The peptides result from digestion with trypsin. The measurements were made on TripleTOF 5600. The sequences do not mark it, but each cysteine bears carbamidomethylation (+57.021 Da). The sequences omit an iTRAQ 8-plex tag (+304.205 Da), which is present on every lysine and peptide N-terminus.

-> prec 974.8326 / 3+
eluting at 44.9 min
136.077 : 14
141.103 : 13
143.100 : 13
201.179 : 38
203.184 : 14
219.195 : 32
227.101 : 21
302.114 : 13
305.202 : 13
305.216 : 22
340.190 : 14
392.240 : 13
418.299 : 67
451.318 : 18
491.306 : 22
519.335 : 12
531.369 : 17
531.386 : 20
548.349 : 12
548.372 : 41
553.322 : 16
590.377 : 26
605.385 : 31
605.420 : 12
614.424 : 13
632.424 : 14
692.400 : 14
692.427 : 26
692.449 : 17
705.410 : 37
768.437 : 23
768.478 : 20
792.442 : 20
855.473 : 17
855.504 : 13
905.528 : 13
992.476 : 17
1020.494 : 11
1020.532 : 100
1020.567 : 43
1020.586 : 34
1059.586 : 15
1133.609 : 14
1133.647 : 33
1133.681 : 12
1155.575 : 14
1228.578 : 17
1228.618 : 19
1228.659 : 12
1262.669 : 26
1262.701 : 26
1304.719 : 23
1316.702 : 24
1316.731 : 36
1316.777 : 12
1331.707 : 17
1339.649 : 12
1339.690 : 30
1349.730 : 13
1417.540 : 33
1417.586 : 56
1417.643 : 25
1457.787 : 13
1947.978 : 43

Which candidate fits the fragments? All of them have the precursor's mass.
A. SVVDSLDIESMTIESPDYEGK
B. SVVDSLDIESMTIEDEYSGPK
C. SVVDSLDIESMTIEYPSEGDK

B
Matches among the b and y ions: 12 for A, 16 for B and 12 for C.

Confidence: 99%
Interpreted peaks: b7 (1020.57), y2 (548.37), b4 (705.41), b8 (1133.65), y3 (605.39), b9 (1262.67), b3 (590.38), y4 (692.43), b2 (491.31), whole tag (305.22), b5 (792.44), y8 (1228.62), y1 (451.32), b10-H2O (1331.71), y5 (855.47), Imm-Y (136.08), b1 (392.24), b10 (1349.73), b6 (905.53)